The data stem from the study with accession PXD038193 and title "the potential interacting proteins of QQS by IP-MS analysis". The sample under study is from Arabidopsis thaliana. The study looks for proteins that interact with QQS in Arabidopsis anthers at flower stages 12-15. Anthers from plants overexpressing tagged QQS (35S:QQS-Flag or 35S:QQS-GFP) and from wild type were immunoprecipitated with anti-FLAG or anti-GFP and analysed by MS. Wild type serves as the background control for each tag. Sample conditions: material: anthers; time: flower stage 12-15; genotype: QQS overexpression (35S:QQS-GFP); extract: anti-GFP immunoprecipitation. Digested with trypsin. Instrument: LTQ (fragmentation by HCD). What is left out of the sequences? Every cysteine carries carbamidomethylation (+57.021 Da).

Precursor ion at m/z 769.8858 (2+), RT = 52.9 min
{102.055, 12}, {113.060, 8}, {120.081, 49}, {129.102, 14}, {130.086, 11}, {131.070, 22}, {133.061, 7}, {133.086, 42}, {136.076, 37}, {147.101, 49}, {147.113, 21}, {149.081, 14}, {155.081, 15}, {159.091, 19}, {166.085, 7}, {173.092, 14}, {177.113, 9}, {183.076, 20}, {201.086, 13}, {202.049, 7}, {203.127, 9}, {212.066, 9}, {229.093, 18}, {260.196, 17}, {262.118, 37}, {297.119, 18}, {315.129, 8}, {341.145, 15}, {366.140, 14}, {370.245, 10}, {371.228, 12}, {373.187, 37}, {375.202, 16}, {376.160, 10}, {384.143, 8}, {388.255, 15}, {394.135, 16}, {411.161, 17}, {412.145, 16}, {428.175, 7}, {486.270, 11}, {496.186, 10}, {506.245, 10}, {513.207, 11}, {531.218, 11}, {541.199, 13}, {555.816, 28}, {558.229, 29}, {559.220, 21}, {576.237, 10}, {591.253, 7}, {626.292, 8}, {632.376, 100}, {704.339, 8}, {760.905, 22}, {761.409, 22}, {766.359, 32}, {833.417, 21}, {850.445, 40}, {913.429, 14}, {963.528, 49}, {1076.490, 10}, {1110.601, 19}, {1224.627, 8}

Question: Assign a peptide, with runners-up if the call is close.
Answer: EANNFLW(diox)PFQLK, 90%

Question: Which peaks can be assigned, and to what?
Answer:
632.376	y5
120.081	imm F
963.528	y7
850.445	y6
373.187	int PFQ
262.118	int NF
558.229	b5-H2O
147.113	y1
833.417	y6-NH3
559.220	b5-NH3
183.076	b2-H2O
1110.601	y8
159.091	imm W
229.093	int NN
297.119	b3-H2O
260.196	y2
411.161	b4-H2O
412.145	b4-NH3
375.202	int NFL
388.255	y3
129.102	y1-H2O
173.092	a2
201.086	b2
371.228	y3-NH3
102.055	a1
486.270	int PFQL
130.086	y1-NH3
370.245	y3-H2O
376.160	int NNF
576.237	b5
315.129	b3
591.253	int W(diox)PFQ